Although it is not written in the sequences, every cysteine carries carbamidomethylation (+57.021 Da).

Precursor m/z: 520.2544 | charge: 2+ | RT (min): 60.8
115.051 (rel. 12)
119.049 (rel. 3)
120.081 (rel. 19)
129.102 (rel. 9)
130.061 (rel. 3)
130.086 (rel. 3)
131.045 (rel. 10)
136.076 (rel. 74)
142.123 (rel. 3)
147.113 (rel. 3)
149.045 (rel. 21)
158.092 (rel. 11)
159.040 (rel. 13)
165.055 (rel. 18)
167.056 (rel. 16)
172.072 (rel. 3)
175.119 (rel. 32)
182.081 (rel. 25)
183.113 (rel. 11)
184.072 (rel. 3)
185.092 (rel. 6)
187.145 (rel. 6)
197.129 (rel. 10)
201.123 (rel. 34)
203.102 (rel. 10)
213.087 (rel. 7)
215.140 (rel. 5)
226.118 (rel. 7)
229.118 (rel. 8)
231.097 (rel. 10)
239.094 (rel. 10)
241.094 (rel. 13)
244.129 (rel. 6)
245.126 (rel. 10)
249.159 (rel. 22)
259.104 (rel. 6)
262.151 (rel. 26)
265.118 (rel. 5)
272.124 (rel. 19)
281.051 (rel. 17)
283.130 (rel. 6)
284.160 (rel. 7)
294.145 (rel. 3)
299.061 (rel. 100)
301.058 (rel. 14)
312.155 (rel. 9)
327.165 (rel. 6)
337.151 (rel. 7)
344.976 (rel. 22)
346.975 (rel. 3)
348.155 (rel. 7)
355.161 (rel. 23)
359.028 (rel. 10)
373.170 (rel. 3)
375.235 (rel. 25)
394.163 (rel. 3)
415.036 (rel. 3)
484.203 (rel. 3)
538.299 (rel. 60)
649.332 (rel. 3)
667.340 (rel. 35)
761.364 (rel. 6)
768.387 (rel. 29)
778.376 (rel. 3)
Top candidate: (carb)-DLTEYLSR - fairly confident
Mods: carbamylation on the N-terminus; Elemental formula: C44H70N12O17; Matched intensity: 52%; Protein: Heterogeneous nuclear ribonucleoprotein D-like (HNRNPDL, O14979); Protein positions: 163-170; Species: Homo sapiens; Precursor neutral mass: 1038.494 Da
Matched peaks: 131.045 [a1], 136.076 [Imm-Y], 158.092 [y1-NH3], 159.040 [b1], 175.119 [y1], 183.113 [int LS-H2O], 187.145 [int LT-CO], 197.129 [int LT-H2O], 201.123 [int LS], 203.102 [int TE-CO], 213.087 [int TE-H2O], 215.140 [int LT], 231.097 [int TE], 244.129 [a2], 245.126 [y2-NH3], 262.151 [y2], 272.124 [b2], 355.161 [b3-H2O], 373.170 [b3], 375.235 [y3], 394.163 [int TEY], 484.203 [b4-H2O], 538.299 [y4], 649.332 [y5-H2O], 667.340 [y5], 768.387 [y6]

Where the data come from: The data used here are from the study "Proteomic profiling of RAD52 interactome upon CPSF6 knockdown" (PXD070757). Origin (species): Homo sapiens. Conditions of this sample: strain: HEK293T; material: cells; treatment: RAD52-FLAG bait; extract: anti-FLAG immunoprecipitation. The protease here was trypsin. The peptide ions were fragmented by HCD; the mass spectrometer was Q Exactive.